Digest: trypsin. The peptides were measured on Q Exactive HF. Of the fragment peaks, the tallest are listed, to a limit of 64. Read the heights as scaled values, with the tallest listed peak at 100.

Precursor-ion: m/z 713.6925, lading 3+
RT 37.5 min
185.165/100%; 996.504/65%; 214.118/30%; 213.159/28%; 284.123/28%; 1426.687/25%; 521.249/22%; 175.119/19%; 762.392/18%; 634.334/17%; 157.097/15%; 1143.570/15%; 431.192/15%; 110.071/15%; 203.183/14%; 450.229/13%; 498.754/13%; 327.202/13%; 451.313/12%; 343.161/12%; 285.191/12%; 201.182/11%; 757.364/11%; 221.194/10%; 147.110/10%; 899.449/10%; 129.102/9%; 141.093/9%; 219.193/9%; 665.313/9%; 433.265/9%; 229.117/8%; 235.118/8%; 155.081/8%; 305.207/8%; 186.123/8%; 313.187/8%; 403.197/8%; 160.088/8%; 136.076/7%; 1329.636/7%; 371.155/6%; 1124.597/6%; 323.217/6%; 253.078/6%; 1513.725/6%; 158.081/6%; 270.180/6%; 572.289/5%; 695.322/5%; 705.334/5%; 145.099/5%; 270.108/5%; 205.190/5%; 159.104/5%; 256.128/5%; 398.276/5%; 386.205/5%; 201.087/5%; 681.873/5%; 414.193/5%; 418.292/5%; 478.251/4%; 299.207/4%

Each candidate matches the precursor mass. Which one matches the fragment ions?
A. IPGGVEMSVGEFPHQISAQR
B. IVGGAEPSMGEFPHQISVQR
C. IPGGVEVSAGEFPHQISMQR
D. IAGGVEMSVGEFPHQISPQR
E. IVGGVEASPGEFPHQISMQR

Candidate E.

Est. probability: 99%
What each peak is: H immonium = 110.07, int(VG-CO) = 129.10, int(PG) = 155.08, int(VG) = 157.10, y1 = 175.12, a2 = 185.17, int(EA) = 201.09, b2 = 213.16, int(VGG) = 214.12, int(VE) = 229.12, int(PH) = 235.12, int(ASP) = 256.13, b3 = 270.18, int(PGE) = 284.12, a4 = 299.21, int(VGGV) = 313.19, b4 = 327.20, int(GGVE) = 343.16, int(SPGE) = 371.16, int(PGEF) = 431.19, y7^2 = 450.23, y8^2 = 498.75, y4 = 521.25, y9^2 = 572.29, y5 = 634.33, y12-NH3^2 = 705.33, y13^2 = 757.36, y6 = 762.39, y7 = 899.45, b11 = 996.50, b12 = 1143.57, y11 = 1329.64, y12 = 1426.69, y13 = 1513.73